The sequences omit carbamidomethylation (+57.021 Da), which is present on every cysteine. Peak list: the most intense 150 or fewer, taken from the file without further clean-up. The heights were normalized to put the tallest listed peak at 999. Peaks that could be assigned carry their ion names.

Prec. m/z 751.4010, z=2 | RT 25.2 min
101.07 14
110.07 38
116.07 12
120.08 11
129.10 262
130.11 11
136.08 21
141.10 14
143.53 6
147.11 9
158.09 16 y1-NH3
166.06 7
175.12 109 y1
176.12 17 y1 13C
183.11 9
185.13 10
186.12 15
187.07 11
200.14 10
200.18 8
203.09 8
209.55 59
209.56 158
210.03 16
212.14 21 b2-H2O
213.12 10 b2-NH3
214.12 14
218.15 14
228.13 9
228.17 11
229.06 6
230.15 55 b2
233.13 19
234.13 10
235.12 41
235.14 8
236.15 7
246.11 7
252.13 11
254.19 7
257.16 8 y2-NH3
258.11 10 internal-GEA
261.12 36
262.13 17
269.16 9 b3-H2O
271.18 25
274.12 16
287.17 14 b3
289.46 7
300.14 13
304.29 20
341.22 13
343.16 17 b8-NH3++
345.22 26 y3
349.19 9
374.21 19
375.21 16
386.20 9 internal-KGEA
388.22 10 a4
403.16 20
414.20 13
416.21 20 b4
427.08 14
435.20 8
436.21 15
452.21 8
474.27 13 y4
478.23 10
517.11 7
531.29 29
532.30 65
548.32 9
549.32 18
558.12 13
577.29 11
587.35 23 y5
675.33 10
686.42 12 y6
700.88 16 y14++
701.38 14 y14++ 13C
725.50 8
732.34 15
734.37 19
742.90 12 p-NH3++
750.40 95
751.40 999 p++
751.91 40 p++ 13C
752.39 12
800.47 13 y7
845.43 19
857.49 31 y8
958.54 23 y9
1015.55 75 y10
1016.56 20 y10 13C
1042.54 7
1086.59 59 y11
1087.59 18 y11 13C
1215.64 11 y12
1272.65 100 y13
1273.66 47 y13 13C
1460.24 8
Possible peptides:
1. TKGEAGTGNVIEAVR (confidence 99%)
PTMs: none; Precursor mass error: -1.4 ppm; Bonds covered: 13 of 14; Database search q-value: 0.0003; Neutral mass: 1500.787 Da; Order not shown by the fragments: A13-V14

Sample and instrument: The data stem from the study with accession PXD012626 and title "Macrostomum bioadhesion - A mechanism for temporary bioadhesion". Sample source (organism): Macrostomum lignano. Conditions of this sample: strain: DV1. The proteins were cleaved with trypsin. Setup: Q Exactive, HCD.